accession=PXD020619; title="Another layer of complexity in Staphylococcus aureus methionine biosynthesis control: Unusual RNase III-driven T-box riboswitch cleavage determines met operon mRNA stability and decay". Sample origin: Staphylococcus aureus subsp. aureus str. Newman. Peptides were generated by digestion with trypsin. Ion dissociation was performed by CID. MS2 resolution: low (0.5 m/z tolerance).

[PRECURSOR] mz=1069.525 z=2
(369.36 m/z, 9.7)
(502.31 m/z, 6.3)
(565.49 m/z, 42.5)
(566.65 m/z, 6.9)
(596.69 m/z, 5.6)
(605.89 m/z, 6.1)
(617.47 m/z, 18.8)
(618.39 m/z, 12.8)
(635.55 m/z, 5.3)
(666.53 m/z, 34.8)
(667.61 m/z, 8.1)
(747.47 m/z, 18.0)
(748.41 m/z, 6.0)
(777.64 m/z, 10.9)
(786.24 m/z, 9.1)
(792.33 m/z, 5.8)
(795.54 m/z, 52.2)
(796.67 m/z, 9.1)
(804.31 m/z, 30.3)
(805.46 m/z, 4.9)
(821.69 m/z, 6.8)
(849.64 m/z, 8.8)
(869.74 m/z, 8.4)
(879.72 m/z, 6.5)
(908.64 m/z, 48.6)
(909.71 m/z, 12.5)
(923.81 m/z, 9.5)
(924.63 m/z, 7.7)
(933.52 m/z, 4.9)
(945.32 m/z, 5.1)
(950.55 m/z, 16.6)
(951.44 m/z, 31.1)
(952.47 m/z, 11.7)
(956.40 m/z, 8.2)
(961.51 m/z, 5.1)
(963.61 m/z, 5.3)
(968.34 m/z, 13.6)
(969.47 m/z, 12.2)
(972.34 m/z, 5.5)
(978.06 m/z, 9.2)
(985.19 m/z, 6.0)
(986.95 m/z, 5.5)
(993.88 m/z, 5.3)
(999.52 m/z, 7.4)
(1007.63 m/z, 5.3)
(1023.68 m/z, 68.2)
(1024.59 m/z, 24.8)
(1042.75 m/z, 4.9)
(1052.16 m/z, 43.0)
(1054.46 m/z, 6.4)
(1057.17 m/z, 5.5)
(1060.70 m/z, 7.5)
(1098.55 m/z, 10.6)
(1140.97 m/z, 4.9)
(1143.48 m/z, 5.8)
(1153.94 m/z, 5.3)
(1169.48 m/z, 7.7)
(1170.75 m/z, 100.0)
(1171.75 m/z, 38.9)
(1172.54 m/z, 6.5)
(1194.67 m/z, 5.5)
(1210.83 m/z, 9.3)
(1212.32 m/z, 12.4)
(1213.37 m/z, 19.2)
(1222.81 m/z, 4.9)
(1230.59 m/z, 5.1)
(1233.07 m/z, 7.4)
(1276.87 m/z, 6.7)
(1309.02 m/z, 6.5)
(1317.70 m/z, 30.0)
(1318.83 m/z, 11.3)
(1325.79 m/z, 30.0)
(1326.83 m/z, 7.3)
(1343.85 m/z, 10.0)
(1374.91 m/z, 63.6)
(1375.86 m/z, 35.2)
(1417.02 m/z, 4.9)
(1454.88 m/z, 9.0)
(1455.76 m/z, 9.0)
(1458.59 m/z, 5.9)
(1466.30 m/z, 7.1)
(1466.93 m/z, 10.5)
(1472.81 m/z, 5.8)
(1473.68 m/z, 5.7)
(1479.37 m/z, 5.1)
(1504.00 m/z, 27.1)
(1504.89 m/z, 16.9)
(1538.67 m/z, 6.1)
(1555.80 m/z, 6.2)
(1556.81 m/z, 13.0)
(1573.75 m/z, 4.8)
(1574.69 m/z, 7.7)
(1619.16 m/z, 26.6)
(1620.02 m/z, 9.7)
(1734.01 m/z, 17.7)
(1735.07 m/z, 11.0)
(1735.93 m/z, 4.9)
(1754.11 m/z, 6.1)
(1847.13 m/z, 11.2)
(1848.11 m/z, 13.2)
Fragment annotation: y3 369.36 | b4-H2O 502.31 | y5 565.49 | y5 isotope 566.65 | b5-H2O 617.47 | b5 635.55 | y6 666.53 | y6 isotope 667.61 | b6-NH3 747.47 | b6-NH3 isotope 748.41 | y7-H2O 777.64 | y7 795.54 | y7 isotope 796.67 | b7-NH3 804.31 | b7-NH3 isotope 805.46 | y8 908.64 | y8 isotope 909.71 | b8-H2O 950.55 | b8-NH3 951.44 | b8-NH3 isotope 952.47 | b8 968.34 | y9 1023.68 | y9 isotope 1024.59 | precursor-H2O++ 1060.70 | b9-NH3 1098.55 | y10 1170.75 | y10 isotope 1171.75 | b10 1230.59 | y11 1317.70 | y11 isotope 1318.83 | b11-H2O 1325.79 | b11-H2O isotope 1326.83 | b11 1343.85 | y12 1374.91 | y12 isotope 1375.86 | b12-H2O 1454.88 | b12-NH3 1455.76 | b12 1472.81 | b12 isotope 1473.68 | y13 1504.00 | y13 isotope 1504.89 | b13-H2O 1555.80 | b13-NH3 1556.81 | b13 1573.75 | y15 1734.01 | y15 isotope 1735.07 | y16 1847.13 | y16 isotope 1848.11
Candidate: QYLDDEGFFDIETPVLTK(+8.01)
Posterior probability: 99%
Alternatives: nothing close
Molecular formula: C92[13C]6H144N18[15N]2O33
Calculated monoisotopic mass: 2137.0347 Da
Cleavages seen: 12 of 17
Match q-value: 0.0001
Taxon: Staphylococcus aureus
Measured neutral mass: 2137.035 Da